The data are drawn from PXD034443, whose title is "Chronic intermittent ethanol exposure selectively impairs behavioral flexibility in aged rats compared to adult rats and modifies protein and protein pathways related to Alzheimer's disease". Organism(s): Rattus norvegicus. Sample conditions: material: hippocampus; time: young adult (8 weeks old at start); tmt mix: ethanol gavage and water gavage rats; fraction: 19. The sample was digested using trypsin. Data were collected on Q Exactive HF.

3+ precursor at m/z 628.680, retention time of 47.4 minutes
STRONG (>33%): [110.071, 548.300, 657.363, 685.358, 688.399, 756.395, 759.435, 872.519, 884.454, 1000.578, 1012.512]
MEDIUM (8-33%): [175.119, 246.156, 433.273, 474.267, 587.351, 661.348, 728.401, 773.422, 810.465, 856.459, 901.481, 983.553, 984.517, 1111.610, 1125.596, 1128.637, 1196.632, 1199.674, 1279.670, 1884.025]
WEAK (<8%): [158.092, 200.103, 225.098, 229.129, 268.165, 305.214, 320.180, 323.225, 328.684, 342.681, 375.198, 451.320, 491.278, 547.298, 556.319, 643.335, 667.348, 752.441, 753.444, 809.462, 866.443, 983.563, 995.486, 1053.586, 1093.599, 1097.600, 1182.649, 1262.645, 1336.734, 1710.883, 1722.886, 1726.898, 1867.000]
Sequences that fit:
1) (+304.21)-QDHAQQLATIVEAR: 99%
Mods: a TMTpro tag on the N-terminus; Elemental formula: C74[13C]7H135N23[15N]2O26; Cleavages seen: 13 of 13; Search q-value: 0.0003; From protein: Nuclear mitotic apparatus protein 1 (Numa1, F1LW91); Residues: 573-586; Measured neutral mass: 1883.018 Da; Order taken from the database: none
Fragment annotation: 110.071 -> H immonium, 158.092 -> y1-NH3, 175.119 -> y1, 200.103 -> internal-AQ, 229.129 -> y2-NH3, 246.156 -> y2, 305.214 -> cleaved tag, 375.198 -> y3, 433.273 -> b1, 474.267 -> y4, 548.300 -> b2, 587.351 -> y5, 657.363 -> a3, 667.348 -> b3-H2O, 685.358 -> b3, 688.399 -> y6, 728.401 -> a4, 756.395 -> b4, 759.435 -> y7, 856.459 -> a5, 866.443 -> b5-H2O, 872.519 -> y8, 884.454 -> b5, 983.553 -> y9-NH3, 984.517 -> a6, 995.486 -> b6-NH3, 1000.578 -> y9, 1012.512 -> b6, 1097.600 -> a7, 1111.610 -> y10-NH3, 1125.596 -> b7, 1128.637 -> y10, 1182.649 -> y11-NH3, 1196.632 -> b8, 1199.674 -> y11, 1279.670 -> b9-H2O, 1336.734 -> y12, 1884.025 -> p